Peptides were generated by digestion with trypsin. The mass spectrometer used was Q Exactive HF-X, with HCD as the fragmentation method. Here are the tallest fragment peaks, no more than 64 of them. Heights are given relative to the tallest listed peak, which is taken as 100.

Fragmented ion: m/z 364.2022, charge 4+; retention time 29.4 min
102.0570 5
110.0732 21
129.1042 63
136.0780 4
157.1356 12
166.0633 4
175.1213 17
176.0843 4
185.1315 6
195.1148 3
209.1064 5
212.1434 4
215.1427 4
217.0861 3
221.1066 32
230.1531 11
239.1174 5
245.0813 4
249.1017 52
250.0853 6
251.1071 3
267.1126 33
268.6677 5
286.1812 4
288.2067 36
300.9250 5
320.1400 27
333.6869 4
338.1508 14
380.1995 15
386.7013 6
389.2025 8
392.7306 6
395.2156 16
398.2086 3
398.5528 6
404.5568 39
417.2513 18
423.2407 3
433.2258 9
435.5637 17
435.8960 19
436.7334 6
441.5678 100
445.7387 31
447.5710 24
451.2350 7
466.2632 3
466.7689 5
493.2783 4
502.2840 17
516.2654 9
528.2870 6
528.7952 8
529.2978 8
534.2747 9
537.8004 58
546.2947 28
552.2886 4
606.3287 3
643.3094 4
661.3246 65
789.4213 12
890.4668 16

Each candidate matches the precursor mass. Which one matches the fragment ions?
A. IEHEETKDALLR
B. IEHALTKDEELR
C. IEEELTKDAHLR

B

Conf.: 0.99
Assigned peaks: 175.1213: y1 +R, 288.2067: y2 +L, 417.2513: y3 +E, 546.2947: y4 +E, 661.3246: y5 +D, 789.4213: y6 +K, 395.2156: y6++, 890.4668: y7 +T, 445.7387: y7++, 502.2840: y8++ +L, 537.8004: y9++ +A, 606.3287: y10++ +H, 404.5568: y10+++, 447.5710: y11+++ +E, 380.1995: b3 +IEH, 451.2350: b4 +A, 528.2870: y4-H2O, 643.3094: y5-H2O, 386.7013: y6-NH3++, 436.7334: y7-H2O++, 493.2783: y8-H2O++, 528.7952: y9-H2O++, 433.2258: b4-H2O, 215.1427: a2, 423.2407: a4, 157.1356: AL-CO internal, 185.1315: AL internal, 209.1064: HA internal, 212.1434: TK-H2O internal, 217.0861: DE-CO internal, 230.1531: TK internal, 239.1174: EH-CO internal, 245.0813: DE internal, 249.1017: EH-H2O internal, 267.1126: EH internal, 286.1812: ALT internal, 320.1400: EHA-H2O internal, 338.1508: EHA internal, 102.0570: imm. E, 110.0732: imm. H, 529.2978: y9-H2O++ iso1